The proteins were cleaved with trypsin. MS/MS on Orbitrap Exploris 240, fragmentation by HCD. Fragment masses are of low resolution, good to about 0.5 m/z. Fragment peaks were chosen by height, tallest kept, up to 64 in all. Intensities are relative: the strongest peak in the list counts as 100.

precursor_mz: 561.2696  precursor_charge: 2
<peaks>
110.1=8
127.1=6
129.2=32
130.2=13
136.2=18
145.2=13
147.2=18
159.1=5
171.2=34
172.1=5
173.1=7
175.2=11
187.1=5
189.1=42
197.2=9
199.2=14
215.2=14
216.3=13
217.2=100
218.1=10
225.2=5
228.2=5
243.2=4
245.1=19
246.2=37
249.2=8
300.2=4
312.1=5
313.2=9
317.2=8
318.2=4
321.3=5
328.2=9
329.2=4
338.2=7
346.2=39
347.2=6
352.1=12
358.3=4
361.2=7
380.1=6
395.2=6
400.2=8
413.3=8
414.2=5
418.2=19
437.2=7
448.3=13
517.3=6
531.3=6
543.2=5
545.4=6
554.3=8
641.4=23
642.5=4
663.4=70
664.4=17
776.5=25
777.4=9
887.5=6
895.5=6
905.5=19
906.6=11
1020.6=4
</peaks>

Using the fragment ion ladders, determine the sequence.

Neutral precursor mass: 1120.525 Da, from m/z 561.2696 at charge 2+.

y series, read from the C-terminus, beginning at water plus a proton (19.018):
y1 147.2: +128.2 = K/Q
y2 246.2: +99.0 = V
y3 361.2: +115.0 = D
y4 448.3: +87.1 = S
y6 663.4: +215.1 = tentatively K/Q + S, or N + T, order unknown
y7 776.5: +113.1 = L/I
y8 905.5: +129.0 = E
y9 1020.6: +115.1 = D
Remaining mass between the last y ion and MH+: 100.9 = T

b-ion ladder, read starting at the N-terminus, from a single proton (1.007):
b2 217.2: +216.2 = tentatively C + L/I, or D + T, or E + S, order unknown
b3 346.2: +129.0 = E

From these steps alone: TDEL[215.1 Da]SDV(K/Q). Any L could be I.

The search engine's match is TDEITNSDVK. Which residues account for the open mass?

215.1 = TN (calculated 215.091)
Whole peptide: calculated 1120.525 Da, measured 1120.525.

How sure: 99%
Explained peaks:
ion	m/z
y(1)	147.2
y(2)	246.2
y(3)	361.2
y(4)	448.3
y(6)	663.4
y(7)	776.5
y(8)	905.5
y(9)	1020.6
b(2)	217.2
b(3)	346.2
y(1)-H2O	129.2
y(2)-H2O	228.2
y(5)-NH3	545.4
y(8)-H2O	887.5
b(2)-H2O	199.2
b(3)-H2O	328.2
a(2)	189.1
y(6) iso1	664.4
y(7) iso1	777.4
y(8) iso1	906.6